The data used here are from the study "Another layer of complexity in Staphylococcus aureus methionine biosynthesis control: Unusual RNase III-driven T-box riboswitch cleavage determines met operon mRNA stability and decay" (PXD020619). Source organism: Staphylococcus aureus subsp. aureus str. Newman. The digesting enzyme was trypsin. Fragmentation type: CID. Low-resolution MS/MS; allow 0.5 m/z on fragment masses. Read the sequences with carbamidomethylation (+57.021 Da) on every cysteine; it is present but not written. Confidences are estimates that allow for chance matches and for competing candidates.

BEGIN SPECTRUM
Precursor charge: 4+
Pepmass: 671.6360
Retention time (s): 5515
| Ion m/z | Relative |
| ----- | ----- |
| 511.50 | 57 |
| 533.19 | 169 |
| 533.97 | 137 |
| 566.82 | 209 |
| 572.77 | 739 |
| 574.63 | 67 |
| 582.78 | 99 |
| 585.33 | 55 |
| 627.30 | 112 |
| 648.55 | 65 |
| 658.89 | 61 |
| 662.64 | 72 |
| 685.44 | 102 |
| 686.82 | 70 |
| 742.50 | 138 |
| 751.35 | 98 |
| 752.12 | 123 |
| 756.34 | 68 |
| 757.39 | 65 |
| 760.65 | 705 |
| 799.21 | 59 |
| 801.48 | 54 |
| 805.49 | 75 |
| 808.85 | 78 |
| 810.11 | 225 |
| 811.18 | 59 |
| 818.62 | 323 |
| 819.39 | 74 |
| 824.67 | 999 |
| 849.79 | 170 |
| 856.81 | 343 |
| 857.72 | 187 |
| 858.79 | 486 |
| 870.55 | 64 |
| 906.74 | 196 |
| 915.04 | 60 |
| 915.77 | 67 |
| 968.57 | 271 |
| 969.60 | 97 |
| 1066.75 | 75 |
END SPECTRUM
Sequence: LVNDK(+8.01)LNYPVFVK(+8.01)PANLGSSVGISK(+8.01)
Confidence: high, 90%
Molecular formula: C104[13C]18H199N25[15N]6O35 | Theoretical neutral mass: 2682.5171 Da | Mass error: -0.8 ppm | Explained intensity: 60% | Bond coverage: 10 of 24 | Protein match: D-alanine--D-alanine ligase (ddl, A6QIS7) | Taxon: Staphylococcus aureus | Neutral mass: 2682.515 Da | Residues whose order the peaks leave open: L1-V2, N3-N7, F11-A15, V21-K25
Labelled peaks: [(511.50, "y5+"), (685.44, "y7+"), (742.50, "y8+"), (969.60, "y10+"), (760.65, "y15++"), (810.11, "y16++"), (858.79, "y17++"), (627.30, "y18+++"), (824.67, "y23+++"), (805.49, "b7+"), (968.57, "b8+"), (533.19, "b9++"), (582.78, "b10++"), (915.04, "b16++"), (572.77, "y17+++ or b15+++")]